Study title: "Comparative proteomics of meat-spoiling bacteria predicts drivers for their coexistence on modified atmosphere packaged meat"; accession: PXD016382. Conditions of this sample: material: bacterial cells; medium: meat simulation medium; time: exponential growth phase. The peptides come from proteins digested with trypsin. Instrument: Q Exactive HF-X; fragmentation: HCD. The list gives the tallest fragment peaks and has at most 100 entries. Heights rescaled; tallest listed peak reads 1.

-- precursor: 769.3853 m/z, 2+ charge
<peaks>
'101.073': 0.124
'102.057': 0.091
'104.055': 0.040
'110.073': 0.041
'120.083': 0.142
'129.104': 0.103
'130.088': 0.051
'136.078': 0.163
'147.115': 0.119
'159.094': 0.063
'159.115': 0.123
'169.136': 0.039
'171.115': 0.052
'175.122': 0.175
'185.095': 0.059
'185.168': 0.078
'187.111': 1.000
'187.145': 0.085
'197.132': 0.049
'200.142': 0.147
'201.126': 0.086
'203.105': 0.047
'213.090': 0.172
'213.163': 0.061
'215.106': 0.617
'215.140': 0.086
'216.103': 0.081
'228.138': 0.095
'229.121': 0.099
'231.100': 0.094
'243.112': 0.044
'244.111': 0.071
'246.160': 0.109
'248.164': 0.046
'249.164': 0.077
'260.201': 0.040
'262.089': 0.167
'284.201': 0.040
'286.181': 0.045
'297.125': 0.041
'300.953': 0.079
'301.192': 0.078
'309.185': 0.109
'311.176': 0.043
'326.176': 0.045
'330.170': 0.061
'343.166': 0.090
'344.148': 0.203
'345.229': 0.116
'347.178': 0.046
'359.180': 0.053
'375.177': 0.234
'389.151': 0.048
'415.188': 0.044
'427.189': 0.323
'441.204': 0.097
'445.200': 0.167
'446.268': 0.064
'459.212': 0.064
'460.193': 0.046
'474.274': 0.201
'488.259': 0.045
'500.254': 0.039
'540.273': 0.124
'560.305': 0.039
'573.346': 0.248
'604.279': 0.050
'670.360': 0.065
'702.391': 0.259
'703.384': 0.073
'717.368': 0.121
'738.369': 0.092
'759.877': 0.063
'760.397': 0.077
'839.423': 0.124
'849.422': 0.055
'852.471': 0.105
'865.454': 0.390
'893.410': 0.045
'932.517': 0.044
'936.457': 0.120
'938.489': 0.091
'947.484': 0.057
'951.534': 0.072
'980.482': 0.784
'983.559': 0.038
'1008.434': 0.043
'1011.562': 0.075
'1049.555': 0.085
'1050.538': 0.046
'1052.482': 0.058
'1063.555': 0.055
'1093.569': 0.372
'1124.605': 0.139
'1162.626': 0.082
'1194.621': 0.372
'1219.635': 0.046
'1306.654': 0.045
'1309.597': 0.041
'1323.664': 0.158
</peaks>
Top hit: DVETLDYEVEVAR
Estimated probability: 0.99
Chemical formula: C66H104N16O26; Monoisotopic mass: 1536.7308 Da; Explained intensity: 57%; Bond coverage: 11 of 12; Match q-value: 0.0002; Protein: 5-bromo-4-chloroindolyl phosphate hydrolysis protein (BTBSAS_110110, A0A291BZH7); Taxon: Brochothrix thermosphacta; Stretches of unproven order: D1-V2
Fragment assignments:
102.057  E immonium
136.078  Y immonium
171.115  VA internal
175.122  y1
187.111  a2
187.145  TL-CO internal
197.132  TL-H2O internal
201.126  VE-CO internal
203.105  ET-CO internal
213.090  ET-H2O internal
215.106  b2
215.140  TL internal
229.121  VE internal
231.100  ET internal
246.160  y2
330.170  VET internal
344.148  b3
345.229  y3
427.189  b4-H2O
445.200  b4
459.212  ETLD internal
474.274  y4
540.273  b5-H2O
573.346  y5
702.391  y6
865.454  y7
980.482  y8
1093.569  y9
1194.621  y10
1323.664  y11
Probably mixed in: M(ox)NILISGGTGMIGEK, 2+, precursor 768.90. Ions: y1 147.115, b2 262.089, b3 375.177, y4 446.268, b4 488.259, y9 849.422, y10 936.457, y12 1162.626